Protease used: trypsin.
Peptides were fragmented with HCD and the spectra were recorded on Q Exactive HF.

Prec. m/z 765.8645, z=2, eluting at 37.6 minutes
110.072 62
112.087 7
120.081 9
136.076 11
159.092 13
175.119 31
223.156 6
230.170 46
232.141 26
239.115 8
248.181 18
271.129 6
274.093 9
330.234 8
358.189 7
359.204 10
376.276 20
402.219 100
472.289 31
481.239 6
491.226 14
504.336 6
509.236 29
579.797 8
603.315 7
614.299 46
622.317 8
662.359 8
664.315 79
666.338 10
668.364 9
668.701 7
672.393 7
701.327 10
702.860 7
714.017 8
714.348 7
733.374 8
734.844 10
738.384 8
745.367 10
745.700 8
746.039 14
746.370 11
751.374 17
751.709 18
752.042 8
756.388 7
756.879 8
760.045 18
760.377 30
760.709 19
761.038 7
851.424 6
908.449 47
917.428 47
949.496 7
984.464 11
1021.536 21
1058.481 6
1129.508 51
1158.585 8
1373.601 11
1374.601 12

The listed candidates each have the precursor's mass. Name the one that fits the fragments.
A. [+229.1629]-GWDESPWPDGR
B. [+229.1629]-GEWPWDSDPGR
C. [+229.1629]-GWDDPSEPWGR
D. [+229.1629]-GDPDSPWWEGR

D, i.e. [+229.1629]-GDPDSPWWEGR.

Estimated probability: 99%
Matched peaks: y1 (175.119); y2 (232.141); y7 (917.428); y9 (1129.508); b2 (402.219); b4 (614.299); b5 (701.327); b7 (984.464); imm(R-NH3) (112.087); imm(W) (159.092); cleaved tag (230.170)